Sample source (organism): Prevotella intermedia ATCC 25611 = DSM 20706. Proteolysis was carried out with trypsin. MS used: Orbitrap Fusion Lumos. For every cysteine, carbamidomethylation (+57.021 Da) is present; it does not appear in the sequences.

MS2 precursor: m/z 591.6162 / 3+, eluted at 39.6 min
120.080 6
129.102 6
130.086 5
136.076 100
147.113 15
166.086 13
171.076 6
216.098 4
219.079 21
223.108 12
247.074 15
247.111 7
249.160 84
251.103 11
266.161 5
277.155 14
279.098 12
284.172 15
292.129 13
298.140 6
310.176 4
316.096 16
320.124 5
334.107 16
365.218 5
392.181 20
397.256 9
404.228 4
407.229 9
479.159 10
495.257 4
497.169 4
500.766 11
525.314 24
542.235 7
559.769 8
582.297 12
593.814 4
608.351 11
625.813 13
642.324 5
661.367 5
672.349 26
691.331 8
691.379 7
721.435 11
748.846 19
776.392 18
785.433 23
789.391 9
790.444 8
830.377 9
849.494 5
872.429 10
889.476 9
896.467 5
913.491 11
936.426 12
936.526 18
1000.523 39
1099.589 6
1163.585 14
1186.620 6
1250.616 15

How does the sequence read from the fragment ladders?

The precursor has m/z 591.6162 and charge 3+, which gives a neutral mass of 1771.827 Da.

Reading the y ions from the C-terminus, with water plus a proton (19.018) as the start:
y1 147.113: +128.095 = K
y2 284.172: +137.059 = H
y3 397.256: +113.084 = L/I
y(n) 525.314: +128.058 = a gap that fits Q, or A + G (order open)
y(n) 672.349: +147.035 = M(+15.99)
y(n) 785.433: +113.084 = L/I
y(n) 913.491: +128.058 = Q
y(n) 1000.523: +87.032 = S
y(n) 1163.585: +163.062 = Y
y(n) 1250.616: +87.031 = S
MH+ - last y ion: 522.22 = a gap, left open

Start at 1.007 (a proton) and follow the b series from the N-terminus:
b2 277.155: +276.148 = a gap that fits L/I + Y (order open)
b3 392.181: +115.026 = D

Joining the ladders at b 392.181 and y 1250.616: 131.04 = M

These singly charged ions give only part of the sequence: (276.148 Da)DMSYSQLM(ox)(128.058 Da)LHK. Read L as L or I.

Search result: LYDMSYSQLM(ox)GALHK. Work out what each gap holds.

LY weighs 276.147, for the gap of 276.148.
GA weighs 128.059, for the gap of 128.058.
Calculated mass 1771.827 Da; observed 1771.827 Da.

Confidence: 0.99
Interpreted peaks:
m/z 147.113: y1+
m/z 284.172: y2+
m/z 397.256: y3+
m/z 525.314: y5+
m/z 672.349: y6+
m/z 785.433: y7+
m/z 913.491: y8+
m/z 1000.523: y9+
m/z 500.766: y9++
m/z 1163.585: y10+
m/z 582.297: y10++
m/z 1250.616: y11+
m/z 625.813: y11++
m/z 691.331: y12++
m/z 748.846: y13++
m/z 830.377: y14++
m/z 277.155: b2+
m/z 392.181: b3+
m/z 129.102: y1-H2O+
m/z 130.086: y1-NH3+
m/z 266.161: y2-H2O+
m/z 608.351: y6-CH4SO+
m/z 721.435: y7-CH4SO+
m/z 849.494: y8-CH4SO+
m/z 896.467: y8-NH3+
m/z 936.526: y9-CH4SO+
m/z 1099.589: y10-CH4SO+
m/z 1186.620: y11-CH4SO+
m/z 593.814: y11-CH4SO++
m/z 249.160: a2+
m/z 216.098: internal SQ
m/z 219.079: internal MS
m/z 223.108: internal SY-CO
m/z 247.074: internal DM
m/z 251.103: internal SY
m/z 279.098: internal YD
m/z 316.096: internal DMS-H2O
m/z 334.107: internal DMS
m/z 497.169: internal YDMS
m/z 136.076: Y immonium
Probably co-isolated: VM(ox)M(ox)FFGQYK, charge 2, m/z 591.77; its peaks: b2+ 247.111, y2+ 310.176, y4+ 495.257, y5+ 642.324, y6+ 789.391, y7+ 936.426